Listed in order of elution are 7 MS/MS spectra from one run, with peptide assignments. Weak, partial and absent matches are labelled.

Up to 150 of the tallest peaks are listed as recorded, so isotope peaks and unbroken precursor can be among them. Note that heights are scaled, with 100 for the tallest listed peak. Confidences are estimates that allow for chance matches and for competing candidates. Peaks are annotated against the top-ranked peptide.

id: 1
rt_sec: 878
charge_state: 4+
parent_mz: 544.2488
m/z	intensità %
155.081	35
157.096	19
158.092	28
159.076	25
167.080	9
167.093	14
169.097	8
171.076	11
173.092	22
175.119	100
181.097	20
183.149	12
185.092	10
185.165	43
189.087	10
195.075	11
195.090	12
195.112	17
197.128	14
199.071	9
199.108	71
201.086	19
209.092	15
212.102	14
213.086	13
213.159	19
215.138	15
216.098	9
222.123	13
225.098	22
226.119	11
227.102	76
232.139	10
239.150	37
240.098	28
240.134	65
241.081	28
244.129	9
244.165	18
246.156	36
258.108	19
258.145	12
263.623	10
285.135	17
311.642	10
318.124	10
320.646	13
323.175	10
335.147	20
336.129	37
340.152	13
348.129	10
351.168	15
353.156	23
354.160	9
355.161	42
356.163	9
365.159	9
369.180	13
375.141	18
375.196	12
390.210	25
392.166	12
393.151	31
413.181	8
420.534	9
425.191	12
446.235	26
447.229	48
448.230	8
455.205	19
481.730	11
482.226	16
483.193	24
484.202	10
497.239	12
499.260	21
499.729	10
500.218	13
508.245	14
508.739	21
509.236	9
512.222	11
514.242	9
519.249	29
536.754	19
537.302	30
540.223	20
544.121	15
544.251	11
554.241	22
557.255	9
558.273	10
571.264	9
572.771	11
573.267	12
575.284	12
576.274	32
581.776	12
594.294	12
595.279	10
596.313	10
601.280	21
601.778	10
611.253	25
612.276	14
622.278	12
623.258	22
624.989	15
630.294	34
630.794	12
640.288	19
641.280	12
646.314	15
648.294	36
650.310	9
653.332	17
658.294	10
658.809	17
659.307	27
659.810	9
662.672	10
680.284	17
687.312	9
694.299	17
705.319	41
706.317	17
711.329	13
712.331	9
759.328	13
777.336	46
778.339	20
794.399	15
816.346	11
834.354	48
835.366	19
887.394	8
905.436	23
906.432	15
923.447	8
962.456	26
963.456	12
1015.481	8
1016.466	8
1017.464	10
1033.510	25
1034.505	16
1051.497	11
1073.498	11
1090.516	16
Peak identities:
y1-NH3	158.092
y1	175.119
b2-NH3	199.071
b2	216.098
b6-H2O++	320.646
b3-H2O	335.147
b3-NH3	336.129
b3	353.156
b3 13C	354.160
int PEQ	355.161
int PEQ 13C	356.163
y3	390.210
y7++	481.730
b4-NH3	483.193
int EPEQ	484.202
y4	519.249
y8-H2O++	536.754
p++++	544.251
b5-NH3	554.241
b5	571.264
y9-H2O++	601.280
y9-H2O++ 13C	601.778
b6-H2O	640.288
y5	648.294
b6	658.294
y10++	658.809
y10++ 13C	659.307
y10++ 13C2	659.810
b7-H2O	711.329
b7-H2O 13C	712.331
y6-H2O	759.328
y6	777.336
y6 13C	778.339
y7	962.456
y7 13C	963.456
y8	1090.516
Peptide call: QSHFASAEPEQK[Carbamidomethyl]EEESQR (50%); else QSHFASAEPEQKE[Carbamidomethyl]EESQR (10%); else QSHFASAEPEQKEEE[Carbamidomethyl]SQR (10%)
Precursor neutral mass: 2172.966 Da

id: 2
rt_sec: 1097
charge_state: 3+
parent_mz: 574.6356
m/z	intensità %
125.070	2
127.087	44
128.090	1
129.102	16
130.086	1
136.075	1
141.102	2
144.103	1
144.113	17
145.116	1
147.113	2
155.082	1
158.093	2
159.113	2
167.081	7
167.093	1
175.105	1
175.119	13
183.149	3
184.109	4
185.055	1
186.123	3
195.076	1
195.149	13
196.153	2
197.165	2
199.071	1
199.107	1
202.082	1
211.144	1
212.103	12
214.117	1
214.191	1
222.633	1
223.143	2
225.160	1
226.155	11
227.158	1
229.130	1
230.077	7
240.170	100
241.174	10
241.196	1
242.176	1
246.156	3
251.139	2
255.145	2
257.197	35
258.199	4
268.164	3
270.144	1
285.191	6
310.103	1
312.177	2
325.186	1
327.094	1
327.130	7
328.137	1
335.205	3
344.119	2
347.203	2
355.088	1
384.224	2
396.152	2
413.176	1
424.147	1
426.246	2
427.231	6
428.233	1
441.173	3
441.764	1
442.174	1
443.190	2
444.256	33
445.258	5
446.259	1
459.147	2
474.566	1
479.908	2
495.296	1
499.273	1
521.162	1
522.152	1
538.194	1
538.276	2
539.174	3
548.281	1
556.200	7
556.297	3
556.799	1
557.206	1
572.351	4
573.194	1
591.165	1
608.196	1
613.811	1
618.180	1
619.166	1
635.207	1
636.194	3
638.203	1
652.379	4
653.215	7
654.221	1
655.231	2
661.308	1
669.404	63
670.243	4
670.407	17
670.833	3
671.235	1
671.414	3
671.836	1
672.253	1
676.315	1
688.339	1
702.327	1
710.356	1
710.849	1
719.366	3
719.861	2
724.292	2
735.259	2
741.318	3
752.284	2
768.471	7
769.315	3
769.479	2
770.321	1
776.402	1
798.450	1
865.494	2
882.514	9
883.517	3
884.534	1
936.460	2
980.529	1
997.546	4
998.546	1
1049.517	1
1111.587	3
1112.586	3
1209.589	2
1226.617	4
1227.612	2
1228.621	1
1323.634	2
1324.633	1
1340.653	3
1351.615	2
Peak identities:
a1	144.113
a1 13C	145.116
y1-NH3	158.093
y1	175.119
int IP-CO	183.149
int PN-CO	184.109
int PT	199.107
int ND-CO	202.082
int IP	211.144
int PN	212.103
y4-NH3++	214.117
y4++	222.633
int PK	226.155
int PK 13C	227.158
y2-NH3	229.130
int ND	230.077
y2	246.156
a2	257.197
a2 13C	258.199
b2-NH3	268.164
int PTA	270.144
b2	285.191
int IPN	325.186
int PND	327.130
y6++	335.205
int NDN	344.119
y3	347.203
y4-H2O	426.246
y4-NH3	427.231
y4-NH3 13C	428.233
int PNDN	441.173
y8++	441.764
int PNDN 13C	442.174
int NDNV	443.190
y4	444.256
y4 13C	445.258
y4 13C2	446.259
int NDND	459.147
y13+++	479.908
int PKPTA	495.296
y9++	499.273
int PNDND	556.200
y10++	556.297
y10++ 13C	556.799
int PNDND 13C	557.206
y5	572.351
y11++	613.811
y6-NH3	652.379
y6	669.404
int PNDNDN	670.243
y6 13C	670.407
y12++	670.833
y6 13C2	671.414
y13-H2O++	710.356
y13-NH3++	710.849
y7	768.471
y7 13C	769.479
y8-NH3	865.494
y8	882.514
y8 13C	883.517
y9	997.546
y9 13C	998.546
y10	1111.587
y10 13C	1112.586
y11-NH3	1209.589
y11	1226.617
y11 13C	1227.612
y11 13C2	1228.621
y12-NH3	1323.634
y12-NH3 13C	1324.633
y12	1340.653
Peptide call: K[Carbamyl]IPNDNDNVPKPTAR (85%)
Modifications: carbamylation on K1 | Precursor neutral mass: 1720.885 Da

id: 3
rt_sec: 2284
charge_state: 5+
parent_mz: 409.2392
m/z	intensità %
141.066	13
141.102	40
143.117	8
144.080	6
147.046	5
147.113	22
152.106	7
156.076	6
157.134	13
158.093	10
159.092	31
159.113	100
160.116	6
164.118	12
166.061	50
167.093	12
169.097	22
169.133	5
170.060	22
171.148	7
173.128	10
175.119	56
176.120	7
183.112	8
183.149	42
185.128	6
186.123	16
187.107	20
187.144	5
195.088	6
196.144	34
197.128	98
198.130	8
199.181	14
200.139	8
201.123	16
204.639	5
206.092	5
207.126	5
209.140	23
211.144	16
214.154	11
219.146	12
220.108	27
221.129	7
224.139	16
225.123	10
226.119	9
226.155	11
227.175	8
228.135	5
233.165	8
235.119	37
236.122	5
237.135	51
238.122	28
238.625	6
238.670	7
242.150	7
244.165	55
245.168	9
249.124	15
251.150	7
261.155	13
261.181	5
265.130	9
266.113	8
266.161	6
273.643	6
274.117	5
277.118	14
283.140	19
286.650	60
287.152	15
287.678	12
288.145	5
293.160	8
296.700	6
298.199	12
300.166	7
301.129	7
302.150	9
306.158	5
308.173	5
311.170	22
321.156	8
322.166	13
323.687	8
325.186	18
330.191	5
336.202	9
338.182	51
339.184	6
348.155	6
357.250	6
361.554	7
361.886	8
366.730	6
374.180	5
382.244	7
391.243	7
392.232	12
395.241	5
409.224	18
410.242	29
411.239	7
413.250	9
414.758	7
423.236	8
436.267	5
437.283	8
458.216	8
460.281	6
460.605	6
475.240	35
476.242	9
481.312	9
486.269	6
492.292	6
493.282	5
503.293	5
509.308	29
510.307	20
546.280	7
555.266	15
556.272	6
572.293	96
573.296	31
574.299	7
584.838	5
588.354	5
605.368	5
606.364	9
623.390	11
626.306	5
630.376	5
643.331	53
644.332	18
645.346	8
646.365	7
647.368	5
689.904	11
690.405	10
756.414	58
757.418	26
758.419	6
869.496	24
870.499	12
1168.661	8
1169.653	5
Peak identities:
y1-NH3	158.093
y1	175.119
y1 13C	176.120
a2	214.154
b2-H2O	224.139
b2-NH3	225.123
y3++	238.122
y3++ 13C	238.625
b2	242.150
y4++	286.650
y4++ 13C	287.152
int APH	306.158
b3-H2O	311.170
y2-NH3	321.156
y5++	322.166
b6-H2O++	323.687
int PIN	325.186
int VVH	336.202
y2	338.182
y2 13C	339.184
int INK[Carbamidomethyl]	413.250
int SVVH	423.236
y3-NH3	458.216
y3	475.240
y3 13C	476.242
b9-NH3++	486.269
b5-H2O	509.308
b5-H2O 13C	510.307
y4-NH3	555.266
y4-NH3 13C	556.272
y4	572.293
y4 13C	573.296
y4 13C2	574.299
y9++	584.838
int PINK[Carbamidomethyl]L	623.390
y5-NH3	626.306
y5	643.331
y5 13C	644.332
b6-H2O	646.365
b6-H2O 13C	647.368
y11++	689.904
y11++ 13C	690.405
y6	756.414
y6 13C	757.418
y6 13C2	758.419
y7	869.496
y7 13C	870.499
y9	1168.661
Peptide call: QLSVVHPINK[Carbamidomethyl]LLAPHYR (70%)
Precursor neutral mass: 2041.160 Da

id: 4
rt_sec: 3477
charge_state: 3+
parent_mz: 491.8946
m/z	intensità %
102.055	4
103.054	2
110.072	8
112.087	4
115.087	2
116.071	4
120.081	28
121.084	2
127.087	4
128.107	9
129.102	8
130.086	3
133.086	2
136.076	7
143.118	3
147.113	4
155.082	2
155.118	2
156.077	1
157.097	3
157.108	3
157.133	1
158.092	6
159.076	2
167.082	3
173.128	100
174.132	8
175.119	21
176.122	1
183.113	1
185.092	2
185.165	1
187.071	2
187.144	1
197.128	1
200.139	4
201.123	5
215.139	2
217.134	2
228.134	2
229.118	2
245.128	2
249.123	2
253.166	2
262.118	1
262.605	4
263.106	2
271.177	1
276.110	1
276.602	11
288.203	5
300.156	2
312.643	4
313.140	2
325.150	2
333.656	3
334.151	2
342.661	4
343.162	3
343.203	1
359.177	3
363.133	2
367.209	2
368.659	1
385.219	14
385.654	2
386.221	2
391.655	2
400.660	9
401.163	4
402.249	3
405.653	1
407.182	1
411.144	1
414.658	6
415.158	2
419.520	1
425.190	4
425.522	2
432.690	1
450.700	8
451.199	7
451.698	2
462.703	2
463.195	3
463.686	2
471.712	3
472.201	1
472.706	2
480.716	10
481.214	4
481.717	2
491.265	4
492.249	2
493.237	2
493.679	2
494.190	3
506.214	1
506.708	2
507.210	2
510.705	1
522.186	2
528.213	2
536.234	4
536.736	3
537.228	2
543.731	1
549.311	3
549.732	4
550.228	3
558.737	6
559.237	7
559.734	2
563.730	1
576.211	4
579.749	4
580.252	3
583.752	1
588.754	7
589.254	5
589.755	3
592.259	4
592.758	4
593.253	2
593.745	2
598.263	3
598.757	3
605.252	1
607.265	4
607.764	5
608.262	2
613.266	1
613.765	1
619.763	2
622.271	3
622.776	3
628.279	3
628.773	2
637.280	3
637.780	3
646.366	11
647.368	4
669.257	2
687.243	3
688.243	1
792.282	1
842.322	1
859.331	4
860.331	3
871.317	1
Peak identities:
immonium E	102.055
immonium R-NH3	112.087
immonium F	120.081
immonium F 13C	121.084
int PS-CO	157.097
y1-H2O	157.108
y1-NH3	158.092
int PS-H2O	167.082
a2	173.128
a2 13C	174.132
y1	175.119
y1 13C	176.122
b2-H2O	183.113
int PS	185.092
int NL-CO	200.139
b2	201.123
int PF-CO	217.134
int NL	228.134
int PF	245.128
int FN	262.118
y2-NH3	271.177
y2	288.203
y3-NH3	385.219
y3-NH3 13C	386.221
y3	402.249
y6++	407.182
y10+++	425.190
y10+++ 13C	425.522
y7-H2O++	471.712
y7-NH3++	472.201
y7++	480.716
y7++ 13C	481.214
y7++ 13C2	481.717
y8-H2O++	536.234
y8-H2O++ 13C	536.736
y4	549.311
y9-H2O++	579.749
y9-H2O++ 13C	580.252
y9++	588.754
y9++ 13C	589.254
y9++ 13C2	589.755
y10-H2O++	628.279
y10-NH3++	628.773
y10++	637.280
y10++ 13C	637.780
y5	646.366
y5 13C	647.368
Peptide call: SLPSEFEPFNLR + a calcium ion in place of two protons (+37.947 Da) (site open) (90%)
Precursor neutral mass: 1472.662 Da

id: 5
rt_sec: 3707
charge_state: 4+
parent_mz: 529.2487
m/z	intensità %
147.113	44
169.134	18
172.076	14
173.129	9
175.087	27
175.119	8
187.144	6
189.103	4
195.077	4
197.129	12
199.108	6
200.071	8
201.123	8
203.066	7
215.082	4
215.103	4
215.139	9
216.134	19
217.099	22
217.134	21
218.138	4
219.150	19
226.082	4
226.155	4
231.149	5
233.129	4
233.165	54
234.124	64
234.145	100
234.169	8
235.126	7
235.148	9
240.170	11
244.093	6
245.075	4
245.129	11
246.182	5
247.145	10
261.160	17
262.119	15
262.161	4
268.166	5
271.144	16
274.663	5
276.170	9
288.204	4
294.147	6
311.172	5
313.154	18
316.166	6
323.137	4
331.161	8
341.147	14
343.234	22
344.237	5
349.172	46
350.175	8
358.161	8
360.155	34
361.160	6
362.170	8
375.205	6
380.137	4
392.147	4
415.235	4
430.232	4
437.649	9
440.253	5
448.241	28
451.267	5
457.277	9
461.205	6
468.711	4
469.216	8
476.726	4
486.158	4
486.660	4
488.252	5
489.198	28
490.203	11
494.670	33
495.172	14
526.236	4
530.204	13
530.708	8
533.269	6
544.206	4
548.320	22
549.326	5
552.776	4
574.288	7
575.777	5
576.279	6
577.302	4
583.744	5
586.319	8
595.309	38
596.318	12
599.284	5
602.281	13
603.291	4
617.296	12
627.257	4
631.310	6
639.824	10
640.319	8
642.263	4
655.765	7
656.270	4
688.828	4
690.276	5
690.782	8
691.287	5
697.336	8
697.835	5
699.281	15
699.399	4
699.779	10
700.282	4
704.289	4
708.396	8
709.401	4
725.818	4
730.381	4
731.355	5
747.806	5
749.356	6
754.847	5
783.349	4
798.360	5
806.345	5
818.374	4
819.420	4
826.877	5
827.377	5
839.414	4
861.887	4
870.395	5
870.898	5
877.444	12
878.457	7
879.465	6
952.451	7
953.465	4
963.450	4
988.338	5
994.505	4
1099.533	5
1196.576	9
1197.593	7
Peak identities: none
Peptide call: no confident match
Precursor neutral mass: 2112.966 Da

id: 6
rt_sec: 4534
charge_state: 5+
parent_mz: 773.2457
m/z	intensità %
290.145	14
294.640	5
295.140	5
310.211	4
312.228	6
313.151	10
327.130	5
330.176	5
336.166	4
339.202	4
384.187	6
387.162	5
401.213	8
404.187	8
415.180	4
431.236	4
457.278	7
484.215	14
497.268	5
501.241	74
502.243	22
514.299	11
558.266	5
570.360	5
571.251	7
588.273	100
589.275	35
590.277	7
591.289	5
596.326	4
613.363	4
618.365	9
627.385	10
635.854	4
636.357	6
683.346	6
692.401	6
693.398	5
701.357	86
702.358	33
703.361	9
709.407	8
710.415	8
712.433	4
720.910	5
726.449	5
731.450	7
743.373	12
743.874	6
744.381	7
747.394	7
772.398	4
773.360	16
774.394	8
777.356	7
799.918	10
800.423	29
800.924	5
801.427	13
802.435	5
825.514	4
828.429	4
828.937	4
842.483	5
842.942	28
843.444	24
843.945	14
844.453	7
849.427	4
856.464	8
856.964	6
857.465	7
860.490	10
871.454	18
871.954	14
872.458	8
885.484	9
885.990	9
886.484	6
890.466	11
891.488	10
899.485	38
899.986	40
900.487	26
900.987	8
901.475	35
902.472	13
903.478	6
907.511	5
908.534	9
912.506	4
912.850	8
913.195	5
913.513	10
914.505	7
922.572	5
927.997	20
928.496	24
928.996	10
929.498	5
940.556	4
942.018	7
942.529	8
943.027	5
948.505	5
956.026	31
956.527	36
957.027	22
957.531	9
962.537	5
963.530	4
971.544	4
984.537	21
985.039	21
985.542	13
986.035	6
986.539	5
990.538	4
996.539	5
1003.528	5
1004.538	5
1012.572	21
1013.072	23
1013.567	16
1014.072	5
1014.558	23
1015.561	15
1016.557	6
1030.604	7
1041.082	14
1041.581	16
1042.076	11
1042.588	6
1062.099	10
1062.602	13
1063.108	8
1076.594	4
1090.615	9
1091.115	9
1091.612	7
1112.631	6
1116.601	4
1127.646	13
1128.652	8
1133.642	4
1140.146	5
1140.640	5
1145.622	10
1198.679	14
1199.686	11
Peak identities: none
Peptide call: no confident match
Precursor neutral mass: 3861.192 Da

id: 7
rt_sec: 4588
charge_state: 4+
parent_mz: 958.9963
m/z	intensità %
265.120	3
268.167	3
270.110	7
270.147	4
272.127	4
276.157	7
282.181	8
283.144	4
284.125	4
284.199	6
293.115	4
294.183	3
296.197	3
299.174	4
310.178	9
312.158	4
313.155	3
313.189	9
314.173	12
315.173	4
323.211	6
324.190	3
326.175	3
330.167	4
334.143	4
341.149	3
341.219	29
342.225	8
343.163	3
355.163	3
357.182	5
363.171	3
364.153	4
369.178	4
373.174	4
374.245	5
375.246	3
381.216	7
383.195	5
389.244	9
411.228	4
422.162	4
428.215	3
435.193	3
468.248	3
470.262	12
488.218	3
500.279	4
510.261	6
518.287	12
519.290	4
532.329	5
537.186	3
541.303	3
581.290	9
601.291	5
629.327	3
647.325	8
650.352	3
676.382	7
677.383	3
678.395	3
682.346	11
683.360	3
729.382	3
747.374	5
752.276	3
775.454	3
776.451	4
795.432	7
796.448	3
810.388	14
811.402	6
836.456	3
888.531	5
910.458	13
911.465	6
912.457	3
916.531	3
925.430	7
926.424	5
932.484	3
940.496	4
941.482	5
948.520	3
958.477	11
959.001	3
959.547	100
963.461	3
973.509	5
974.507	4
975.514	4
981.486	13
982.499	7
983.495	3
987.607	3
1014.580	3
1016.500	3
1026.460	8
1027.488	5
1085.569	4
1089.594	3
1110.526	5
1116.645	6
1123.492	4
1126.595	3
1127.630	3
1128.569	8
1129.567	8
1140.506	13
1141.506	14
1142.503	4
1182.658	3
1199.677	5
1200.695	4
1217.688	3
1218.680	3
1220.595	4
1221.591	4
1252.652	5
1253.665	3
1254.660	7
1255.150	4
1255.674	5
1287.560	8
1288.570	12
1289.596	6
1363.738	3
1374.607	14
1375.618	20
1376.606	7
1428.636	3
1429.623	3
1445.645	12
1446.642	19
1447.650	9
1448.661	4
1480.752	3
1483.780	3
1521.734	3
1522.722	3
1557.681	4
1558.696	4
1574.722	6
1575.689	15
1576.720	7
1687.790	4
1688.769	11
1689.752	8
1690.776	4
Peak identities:
int TPA	270.147
int AEA	272.127
int PAL	282.181
y2	310.178
int VET-H2O	312.158
b3	313.189
int AEL	314.173
int AEL 13C	315.173
int VET	330.167
int FAD	334.143
int FTD	364.153
int TAEA	373.174
y3	381.216
int AFTD	435.193
y4	510.261
y6	682.346
b7	747.374
y7	795.432
y8	910.458
y8 13C	911.465
b9-H2O	963.461
b9	981.486
b10	1110.526
y10	1128.569
y10 13C	1129.567
y23++	1254.660
y13	1521.734
Peptide call: LQAFTDAYAELTPALSGLHVLVETYFADLTAEAYK selected as M+1 (90%)
Modifications: none | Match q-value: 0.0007 | Precursor neutral mass: 3831.956 Da (M+1 peak)

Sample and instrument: Proteolytic enzyme: trypsin. For these spectra the fragmentation method was HCD.